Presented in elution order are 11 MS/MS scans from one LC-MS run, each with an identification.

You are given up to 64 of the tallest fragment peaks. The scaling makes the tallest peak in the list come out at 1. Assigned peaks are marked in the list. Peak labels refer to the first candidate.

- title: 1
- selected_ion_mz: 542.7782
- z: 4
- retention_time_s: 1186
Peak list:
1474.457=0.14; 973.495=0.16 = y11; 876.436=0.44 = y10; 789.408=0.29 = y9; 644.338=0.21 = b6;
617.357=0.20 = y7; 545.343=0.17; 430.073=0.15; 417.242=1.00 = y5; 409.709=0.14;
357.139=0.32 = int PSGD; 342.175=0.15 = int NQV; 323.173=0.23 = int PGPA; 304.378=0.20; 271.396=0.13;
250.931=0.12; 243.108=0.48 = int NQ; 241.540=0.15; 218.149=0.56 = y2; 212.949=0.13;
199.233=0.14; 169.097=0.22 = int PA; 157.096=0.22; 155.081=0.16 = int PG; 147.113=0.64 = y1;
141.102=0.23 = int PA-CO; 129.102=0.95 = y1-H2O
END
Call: KNQVSSPGPAASAPSGDSIGAAAK, probability 90%

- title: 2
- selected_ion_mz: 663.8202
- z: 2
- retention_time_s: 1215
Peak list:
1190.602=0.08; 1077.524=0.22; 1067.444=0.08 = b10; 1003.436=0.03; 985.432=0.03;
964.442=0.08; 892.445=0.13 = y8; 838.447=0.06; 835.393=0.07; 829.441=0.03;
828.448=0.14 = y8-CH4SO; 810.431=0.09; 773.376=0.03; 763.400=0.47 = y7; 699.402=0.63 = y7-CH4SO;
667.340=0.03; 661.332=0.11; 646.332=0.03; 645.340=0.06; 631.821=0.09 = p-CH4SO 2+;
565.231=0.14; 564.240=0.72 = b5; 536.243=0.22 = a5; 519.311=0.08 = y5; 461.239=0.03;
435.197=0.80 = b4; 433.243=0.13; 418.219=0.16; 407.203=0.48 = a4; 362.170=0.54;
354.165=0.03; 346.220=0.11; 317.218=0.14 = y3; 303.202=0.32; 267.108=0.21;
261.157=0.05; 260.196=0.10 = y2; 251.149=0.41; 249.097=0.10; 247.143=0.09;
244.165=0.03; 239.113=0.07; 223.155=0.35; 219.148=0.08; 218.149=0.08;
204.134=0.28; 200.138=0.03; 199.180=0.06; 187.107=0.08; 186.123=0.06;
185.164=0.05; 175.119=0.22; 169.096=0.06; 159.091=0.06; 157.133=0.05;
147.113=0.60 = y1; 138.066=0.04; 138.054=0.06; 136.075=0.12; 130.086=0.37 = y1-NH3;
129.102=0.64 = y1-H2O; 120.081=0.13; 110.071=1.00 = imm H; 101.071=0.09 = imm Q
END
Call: [Gln->pyro-Glu]-QSVHEPM[Oxidation]TTGLK, probability 99%

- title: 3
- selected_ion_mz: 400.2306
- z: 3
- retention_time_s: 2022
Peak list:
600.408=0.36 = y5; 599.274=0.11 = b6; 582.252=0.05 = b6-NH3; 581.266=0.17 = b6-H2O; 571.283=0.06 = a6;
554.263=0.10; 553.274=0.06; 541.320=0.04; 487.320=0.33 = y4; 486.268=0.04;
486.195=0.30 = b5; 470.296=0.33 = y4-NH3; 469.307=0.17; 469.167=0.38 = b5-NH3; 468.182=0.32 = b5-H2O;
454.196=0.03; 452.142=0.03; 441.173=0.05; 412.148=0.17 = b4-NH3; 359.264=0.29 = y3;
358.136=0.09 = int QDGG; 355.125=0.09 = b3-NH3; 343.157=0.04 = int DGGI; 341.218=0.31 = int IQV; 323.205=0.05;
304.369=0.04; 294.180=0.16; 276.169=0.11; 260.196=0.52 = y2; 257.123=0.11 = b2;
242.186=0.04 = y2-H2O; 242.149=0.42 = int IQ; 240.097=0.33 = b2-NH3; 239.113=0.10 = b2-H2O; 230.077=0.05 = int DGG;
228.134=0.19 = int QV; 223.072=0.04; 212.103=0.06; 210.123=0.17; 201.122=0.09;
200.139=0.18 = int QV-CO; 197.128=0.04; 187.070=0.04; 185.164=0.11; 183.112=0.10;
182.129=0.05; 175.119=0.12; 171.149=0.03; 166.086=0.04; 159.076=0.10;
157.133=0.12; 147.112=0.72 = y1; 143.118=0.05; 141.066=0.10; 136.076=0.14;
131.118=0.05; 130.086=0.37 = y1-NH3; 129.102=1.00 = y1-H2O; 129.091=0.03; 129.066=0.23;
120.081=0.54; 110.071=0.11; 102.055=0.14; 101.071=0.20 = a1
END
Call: QQDGGIIQVLK, probability 99%

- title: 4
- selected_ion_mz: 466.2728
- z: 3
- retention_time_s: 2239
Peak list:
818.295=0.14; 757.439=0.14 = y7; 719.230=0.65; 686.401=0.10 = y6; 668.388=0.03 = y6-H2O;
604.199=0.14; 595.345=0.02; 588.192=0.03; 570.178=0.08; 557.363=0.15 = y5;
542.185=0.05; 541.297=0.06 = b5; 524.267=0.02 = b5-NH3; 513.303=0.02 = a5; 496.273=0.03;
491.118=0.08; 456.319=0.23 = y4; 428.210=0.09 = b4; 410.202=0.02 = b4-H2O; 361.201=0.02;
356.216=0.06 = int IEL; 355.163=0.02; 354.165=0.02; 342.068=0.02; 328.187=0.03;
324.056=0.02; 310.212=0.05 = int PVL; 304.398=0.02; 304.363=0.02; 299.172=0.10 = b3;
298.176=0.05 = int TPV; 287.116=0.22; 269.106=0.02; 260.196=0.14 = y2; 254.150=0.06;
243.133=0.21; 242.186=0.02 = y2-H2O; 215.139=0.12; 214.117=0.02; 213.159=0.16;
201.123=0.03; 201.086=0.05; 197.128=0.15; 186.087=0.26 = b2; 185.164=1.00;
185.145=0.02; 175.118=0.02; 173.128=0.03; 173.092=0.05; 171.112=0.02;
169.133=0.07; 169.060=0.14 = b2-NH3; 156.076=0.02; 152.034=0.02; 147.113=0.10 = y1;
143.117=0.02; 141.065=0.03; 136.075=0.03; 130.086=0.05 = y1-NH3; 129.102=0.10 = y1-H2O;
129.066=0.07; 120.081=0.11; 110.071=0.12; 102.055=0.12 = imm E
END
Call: GQIELVAETPVLK, probability 99%

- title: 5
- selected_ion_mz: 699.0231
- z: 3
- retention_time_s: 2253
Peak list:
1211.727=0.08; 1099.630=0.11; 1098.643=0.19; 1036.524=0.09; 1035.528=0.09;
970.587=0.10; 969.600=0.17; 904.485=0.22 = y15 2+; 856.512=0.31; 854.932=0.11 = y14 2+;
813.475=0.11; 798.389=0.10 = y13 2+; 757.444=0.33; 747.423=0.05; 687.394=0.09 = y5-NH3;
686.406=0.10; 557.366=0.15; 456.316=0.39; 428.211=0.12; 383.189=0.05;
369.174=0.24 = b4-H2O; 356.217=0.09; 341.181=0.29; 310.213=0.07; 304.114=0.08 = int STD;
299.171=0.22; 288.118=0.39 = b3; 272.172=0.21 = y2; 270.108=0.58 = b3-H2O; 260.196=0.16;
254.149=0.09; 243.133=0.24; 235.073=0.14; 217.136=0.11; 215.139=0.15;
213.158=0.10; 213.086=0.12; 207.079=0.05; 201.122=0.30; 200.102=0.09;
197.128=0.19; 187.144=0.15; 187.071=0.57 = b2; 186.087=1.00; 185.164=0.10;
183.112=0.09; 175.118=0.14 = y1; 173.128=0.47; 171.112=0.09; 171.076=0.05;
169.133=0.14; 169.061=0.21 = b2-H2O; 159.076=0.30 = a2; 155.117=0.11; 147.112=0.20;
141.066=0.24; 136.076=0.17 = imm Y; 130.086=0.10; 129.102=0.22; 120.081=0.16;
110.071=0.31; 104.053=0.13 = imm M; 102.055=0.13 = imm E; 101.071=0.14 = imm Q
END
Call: GETVLSTDVTEMQIYRPR, probability 90%

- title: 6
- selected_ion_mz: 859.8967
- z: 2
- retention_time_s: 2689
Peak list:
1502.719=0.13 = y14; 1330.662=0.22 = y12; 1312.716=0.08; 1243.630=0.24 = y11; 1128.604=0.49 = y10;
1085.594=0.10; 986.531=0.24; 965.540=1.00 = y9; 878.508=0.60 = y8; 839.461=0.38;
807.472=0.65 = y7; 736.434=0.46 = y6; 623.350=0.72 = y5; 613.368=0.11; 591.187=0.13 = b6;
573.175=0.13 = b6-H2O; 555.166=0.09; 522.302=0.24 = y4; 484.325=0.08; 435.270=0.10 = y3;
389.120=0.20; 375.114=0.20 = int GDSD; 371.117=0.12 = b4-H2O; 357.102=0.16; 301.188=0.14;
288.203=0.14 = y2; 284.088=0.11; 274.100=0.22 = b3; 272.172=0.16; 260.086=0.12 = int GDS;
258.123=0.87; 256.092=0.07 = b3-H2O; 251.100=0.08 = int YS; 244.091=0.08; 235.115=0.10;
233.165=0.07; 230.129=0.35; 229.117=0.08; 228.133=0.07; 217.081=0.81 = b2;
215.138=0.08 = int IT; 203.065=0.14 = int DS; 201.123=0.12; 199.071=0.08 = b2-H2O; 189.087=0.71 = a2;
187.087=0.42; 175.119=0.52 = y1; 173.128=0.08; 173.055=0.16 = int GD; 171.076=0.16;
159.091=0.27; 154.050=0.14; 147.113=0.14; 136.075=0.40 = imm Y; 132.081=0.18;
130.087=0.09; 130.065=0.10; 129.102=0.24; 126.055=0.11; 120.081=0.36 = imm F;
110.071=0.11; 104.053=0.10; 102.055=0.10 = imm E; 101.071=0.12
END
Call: SEGDSDYSAAITSFIR, probability 99%

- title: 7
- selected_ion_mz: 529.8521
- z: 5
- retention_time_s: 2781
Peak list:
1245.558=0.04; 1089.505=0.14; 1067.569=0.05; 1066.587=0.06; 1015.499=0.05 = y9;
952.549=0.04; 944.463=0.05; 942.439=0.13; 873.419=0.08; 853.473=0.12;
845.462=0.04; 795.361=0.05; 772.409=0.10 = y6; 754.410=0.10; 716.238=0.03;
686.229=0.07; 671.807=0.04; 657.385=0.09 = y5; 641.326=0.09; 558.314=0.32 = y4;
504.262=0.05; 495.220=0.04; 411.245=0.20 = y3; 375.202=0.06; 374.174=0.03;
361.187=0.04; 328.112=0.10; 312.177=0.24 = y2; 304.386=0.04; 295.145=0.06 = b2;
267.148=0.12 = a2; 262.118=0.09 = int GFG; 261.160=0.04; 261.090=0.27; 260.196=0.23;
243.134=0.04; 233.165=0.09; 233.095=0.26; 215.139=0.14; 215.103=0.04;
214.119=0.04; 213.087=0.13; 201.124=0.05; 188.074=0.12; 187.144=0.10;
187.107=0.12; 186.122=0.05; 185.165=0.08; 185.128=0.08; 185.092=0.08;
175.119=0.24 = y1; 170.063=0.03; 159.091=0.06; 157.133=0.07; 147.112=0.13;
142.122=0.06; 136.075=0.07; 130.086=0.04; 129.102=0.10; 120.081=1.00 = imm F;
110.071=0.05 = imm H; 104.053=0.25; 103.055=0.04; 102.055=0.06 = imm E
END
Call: FFEDKGFGFITPEDGGEDVFVHR, probability 90%

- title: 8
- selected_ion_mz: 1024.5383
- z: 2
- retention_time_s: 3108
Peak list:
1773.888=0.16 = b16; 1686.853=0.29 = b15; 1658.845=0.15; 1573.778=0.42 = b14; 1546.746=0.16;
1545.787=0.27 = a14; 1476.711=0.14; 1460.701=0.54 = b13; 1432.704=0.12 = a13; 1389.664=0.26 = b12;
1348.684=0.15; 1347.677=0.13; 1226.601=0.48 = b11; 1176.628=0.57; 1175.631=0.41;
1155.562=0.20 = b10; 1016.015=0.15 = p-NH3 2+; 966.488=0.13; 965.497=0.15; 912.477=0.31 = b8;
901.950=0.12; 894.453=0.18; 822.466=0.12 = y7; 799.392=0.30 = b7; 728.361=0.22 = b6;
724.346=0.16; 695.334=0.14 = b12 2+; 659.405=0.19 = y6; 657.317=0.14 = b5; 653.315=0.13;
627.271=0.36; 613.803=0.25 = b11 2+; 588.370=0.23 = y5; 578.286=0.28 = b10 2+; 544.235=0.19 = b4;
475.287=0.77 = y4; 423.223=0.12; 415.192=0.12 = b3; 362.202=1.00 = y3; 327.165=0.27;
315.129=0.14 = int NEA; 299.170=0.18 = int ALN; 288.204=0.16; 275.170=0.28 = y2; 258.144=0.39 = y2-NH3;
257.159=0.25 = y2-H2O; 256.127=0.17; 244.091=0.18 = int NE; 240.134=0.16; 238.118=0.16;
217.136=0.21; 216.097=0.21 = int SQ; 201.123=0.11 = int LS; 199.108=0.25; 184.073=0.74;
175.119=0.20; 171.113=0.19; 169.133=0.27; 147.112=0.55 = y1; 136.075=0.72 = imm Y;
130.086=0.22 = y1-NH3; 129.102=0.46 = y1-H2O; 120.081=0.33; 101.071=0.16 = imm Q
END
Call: REEELAALNEAYAILSQK, probability 99%

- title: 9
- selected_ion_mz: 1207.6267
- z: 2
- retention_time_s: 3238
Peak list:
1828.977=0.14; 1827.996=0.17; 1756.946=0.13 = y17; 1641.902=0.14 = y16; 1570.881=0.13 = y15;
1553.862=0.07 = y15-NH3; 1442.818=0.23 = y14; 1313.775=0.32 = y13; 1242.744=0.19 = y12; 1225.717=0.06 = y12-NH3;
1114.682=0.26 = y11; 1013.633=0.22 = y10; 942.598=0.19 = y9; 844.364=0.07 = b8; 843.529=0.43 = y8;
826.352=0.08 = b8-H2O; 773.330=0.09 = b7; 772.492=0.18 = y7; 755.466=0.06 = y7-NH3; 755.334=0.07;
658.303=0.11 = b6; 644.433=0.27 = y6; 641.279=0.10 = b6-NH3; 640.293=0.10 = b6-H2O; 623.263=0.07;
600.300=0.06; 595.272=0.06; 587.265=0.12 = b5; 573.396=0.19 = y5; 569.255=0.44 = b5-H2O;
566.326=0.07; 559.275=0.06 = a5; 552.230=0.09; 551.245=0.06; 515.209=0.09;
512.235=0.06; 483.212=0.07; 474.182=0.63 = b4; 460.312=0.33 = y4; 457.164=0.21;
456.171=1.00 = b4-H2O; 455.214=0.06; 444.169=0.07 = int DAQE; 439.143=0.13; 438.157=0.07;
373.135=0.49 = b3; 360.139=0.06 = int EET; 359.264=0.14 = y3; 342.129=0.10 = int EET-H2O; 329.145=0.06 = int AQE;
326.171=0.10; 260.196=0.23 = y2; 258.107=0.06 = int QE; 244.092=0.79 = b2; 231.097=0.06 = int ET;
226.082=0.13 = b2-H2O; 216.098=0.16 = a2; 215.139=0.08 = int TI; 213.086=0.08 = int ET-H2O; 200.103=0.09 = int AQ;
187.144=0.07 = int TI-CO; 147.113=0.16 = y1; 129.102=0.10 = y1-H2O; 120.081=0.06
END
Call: NEETIADAQEAQTAVAQALTVLK, probability 99%

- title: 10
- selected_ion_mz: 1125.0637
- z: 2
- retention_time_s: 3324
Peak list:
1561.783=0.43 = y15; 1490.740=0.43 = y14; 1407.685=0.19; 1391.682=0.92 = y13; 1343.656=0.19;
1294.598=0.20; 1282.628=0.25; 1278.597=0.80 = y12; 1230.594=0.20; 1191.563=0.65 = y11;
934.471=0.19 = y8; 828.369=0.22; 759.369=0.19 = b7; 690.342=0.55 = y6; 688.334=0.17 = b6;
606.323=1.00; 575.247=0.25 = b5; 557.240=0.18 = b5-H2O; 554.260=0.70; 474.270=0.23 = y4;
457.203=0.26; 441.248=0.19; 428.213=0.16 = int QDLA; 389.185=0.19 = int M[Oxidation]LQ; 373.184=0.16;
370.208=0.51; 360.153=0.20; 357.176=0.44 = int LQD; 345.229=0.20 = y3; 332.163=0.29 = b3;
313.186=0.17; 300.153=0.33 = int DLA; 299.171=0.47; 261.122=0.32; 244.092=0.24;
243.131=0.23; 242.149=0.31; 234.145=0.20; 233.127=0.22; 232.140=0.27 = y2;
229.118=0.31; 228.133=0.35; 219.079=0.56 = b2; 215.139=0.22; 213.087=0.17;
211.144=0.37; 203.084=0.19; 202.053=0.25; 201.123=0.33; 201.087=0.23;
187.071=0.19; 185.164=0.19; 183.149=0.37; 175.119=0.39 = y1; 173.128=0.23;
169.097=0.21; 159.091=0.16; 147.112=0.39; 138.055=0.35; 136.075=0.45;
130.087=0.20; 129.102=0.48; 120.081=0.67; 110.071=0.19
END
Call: AM[Oxidation]LQDLAVLSGAEMISEELGR, probability 99%

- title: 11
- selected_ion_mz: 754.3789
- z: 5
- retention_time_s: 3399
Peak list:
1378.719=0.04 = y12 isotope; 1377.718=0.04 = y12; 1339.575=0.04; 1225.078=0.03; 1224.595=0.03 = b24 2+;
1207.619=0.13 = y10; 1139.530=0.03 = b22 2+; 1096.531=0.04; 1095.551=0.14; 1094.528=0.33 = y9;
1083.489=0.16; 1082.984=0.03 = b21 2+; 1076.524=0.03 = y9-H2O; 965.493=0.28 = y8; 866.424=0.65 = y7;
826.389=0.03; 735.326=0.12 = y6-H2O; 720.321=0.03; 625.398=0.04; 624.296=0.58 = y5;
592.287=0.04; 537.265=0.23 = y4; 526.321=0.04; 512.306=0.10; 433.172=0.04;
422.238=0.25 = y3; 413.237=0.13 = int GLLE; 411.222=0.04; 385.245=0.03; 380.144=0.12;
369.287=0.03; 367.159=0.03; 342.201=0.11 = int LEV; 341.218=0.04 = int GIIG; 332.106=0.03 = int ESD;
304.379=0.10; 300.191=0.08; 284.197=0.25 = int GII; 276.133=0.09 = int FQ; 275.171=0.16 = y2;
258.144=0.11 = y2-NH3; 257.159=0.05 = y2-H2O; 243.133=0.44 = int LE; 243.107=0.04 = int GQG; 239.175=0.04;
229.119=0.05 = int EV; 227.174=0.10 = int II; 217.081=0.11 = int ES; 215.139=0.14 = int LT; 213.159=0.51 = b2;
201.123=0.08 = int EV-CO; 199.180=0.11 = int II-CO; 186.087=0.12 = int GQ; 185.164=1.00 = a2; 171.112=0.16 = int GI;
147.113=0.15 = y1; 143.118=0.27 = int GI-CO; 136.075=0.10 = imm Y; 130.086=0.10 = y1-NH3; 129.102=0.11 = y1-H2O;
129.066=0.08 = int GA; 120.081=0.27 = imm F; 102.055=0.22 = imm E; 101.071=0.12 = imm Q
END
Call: VLTEYYASDKEHSAAEGAGQGIIGLLEVIESDFQK, probability 90%

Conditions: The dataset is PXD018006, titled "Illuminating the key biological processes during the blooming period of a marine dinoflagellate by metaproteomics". The sample was obtained from Prorocentrum donghaiense. Metaproteomic comparison of field-collected cells of the bloom-forming marine dinoflagellate Prorocentrum donghaiense at non-bloom, mid-bloom and late-bloom stages, asking how high biomass growth is sustained under low CO2 and inorganic nutrients. The deposited runs appear to be high-pH fractions of peptide samples. Trypsin digestion, Strata-X C18 desalting, high-pH reversed-phase fractionation into 10 fractions, each analysed twice by nano-LC-MS/MS on a Q Exactive HF, data-dependent top-30 acquisition, label-free. The sample: material: cells (field phytoplankton); setting: coastal sea, dinoflagellate bloom area; extract: tryptic peptides, high-pH reversed-phase fraction. The digestion used trypsin. Acquisition details: instrument Q Exactive HF, fragmentation HCD.